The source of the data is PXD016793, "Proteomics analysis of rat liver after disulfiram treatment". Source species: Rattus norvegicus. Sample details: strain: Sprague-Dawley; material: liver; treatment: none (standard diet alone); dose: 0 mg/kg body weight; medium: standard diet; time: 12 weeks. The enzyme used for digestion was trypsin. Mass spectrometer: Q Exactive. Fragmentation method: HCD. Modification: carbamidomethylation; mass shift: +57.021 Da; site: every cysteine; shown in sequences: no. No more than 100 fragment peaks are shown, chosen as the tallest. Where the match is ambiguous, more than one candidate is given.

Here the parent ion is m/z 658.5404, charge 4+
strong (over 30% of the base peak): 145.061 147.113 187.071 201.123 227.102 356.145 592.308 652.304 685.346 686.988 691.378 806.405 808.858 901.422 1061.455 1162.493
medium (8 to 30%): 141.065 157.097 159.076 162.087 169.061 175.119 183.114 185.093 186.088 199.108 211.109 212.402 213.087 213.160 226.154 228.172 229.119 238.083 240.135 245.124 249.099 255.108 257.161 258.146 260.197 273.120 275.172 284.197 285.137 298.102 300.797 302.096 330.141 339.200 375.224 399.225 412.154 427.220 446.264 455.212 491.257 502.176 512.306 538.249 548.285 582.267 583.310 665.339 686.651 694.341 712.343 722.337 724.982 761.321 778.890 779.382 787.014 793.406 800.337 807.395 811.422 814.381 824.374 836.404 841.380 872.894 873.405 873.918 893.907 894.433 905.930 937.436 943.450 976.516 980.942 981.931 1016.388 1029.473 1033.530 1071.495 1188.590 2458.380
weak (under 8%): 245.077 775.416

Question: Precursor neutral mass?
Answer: 2630.132 Da, from (m/z − 1.00728) × 4.

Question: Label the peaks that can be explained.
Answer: y(1) +R = 175.119, y(4) +NTT = 491.257, y(5) +T = 592.308, y(6) +V = 691.378, y(7) +D = 806.405, y(8) +H = 943.450, y(12)++ = 722.337, y(13)++ +L = 778.890, y(14)++ +D = 836.404, y(15)++ +D = 893.907, y(16)++ +S = 937.436, y(17)++ +S = 980.942, y(18)++ +P = 1029.473, y(18)+++ = 686.651, y(19)+++ +D = 724.982, y(21)+++ +GE = 787.014, b(2) +SG = 145.061, b(3) +Q = 273.120, b(4) +G = 330.141, b(3)-H2O = 255.108, a(3) = 245.124, int GED = 302.096, int PSSDD = 502.176, y(18)+++ isotope = 686.988

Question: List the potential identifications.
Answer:
- SGQGEDPSSDDLDKEQHDVTNTTR (very high)
Another precursor seems to contribute: EVKPEEVTCSEHCLQK, 3+, precursor 658.31. Ions: y(1) = 147.113, b(2) = 229.119, y(2) = 275.172, y(4) = 548.285, b(5) = 583.310, y(5) = 685.346, b(7) = 811.422, y(7) = 901.422, y(8) = 1061.455, y(9) = 1162.493